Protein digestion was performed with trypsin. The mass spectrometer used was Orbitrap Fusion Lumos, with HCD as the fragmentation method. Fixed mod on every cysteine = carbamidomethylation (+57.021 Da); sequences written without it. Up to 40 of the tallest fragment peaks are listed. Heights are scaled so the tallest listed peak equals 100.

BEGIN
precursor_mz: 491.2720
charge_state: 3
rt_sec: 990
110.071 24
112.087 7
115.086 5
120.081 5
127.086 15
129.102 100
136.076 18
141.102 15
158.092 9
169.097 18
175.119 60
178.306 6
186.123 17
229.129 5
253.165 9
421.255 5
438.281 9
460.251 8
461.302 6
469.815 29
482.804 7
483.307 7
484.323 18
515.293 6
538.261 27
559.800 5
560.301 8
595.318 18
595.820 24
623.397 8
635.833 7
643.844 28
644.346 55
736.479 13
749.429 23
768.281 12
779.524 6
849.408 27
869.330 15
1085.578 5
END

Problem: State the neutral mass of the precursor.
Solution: It is 1470.794 Da, since (m/z − 1.00728) × 3 gives that value.

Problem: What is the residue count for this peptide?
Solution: Residues: 13.

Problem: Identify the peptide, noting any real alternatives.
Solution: {"GKPALRPVDYAER": "near certain, 99%"}

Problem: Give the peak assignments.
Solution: 175.12 = y1 | 643.84 = y11++ | 538.26 = y4 | 849.41 = y7 | 595.82 = y10++ 13C | 169.10 = b2-NH3 | 595.32 = y10++ | 136.08 = imm. Y | 186.12 = b2 | 158.09 = y1-NH3 | 438.28 = int. PALR | 623.40 = b6 | 112.09 = imm. R-NH3 | 559.80 = y9++

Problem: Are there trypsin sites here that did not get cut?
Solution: No missed cleavages.